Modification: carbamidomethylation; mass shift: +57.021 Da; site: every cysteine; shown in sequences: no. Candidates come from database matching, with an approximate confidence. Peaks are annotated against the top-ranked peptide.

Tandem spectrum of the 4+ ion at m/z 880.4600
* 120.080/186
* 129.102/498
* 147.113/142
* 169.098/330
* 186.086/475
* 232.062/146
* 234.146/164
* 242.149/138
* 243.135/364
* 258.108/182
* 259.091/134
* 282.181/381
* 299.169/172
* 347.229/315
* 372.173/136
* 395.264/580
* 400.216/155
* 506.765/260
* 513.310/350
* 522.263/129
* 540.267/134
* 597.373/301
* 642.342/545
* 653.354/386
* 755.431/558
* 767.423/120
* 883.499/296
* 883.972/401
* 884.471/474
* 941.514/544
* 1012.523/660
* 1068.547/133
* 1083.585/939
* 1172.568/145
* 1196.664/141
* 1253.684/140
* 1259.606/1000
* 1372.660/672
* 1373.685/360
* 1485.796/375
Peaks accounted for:
147.113 y1 +K
234.146 y2 +S
347.229 y3 +L
597.373 y5 +HL
884.471 y8 +ATD
941.514 y9 +G
1172.568 y11 +CA
1259.606 y12 +S
1485.796 y14 +LI
883.972 y17++ +PAL
400.216 b4
513.310 b5 +L
642.342 b6 +E
755.431 b7 +I
883.499 b8 +Q
1012.523 b9 +E
506.765 b9++
1083.585 b10 +A
1196.664 b11 +L
1253.684 b12 +G
129.102 y1-H2O
1373.685 y26-H2O++
169.098 internal PA
186.086 internal GQ
242.149 internal IQ
243.135 internal EL
258.108 internal QE
259.091 internal EE
282.181 internal PAL
395.264 internal PALL
Top candidate: KAAELEIQEALGQLEEPALLISCAGATDHLLSK - very high
Error: -6.5 ppm | Explained intensity: 84% | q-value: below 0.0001 | Taxon: Rattus norvegicus

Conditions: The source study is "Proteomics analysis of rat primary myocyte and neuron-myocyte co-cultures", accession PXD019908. Biological source: Rattus norvegicus. For digestion, trypsin was used. Acquired on Q Exactive.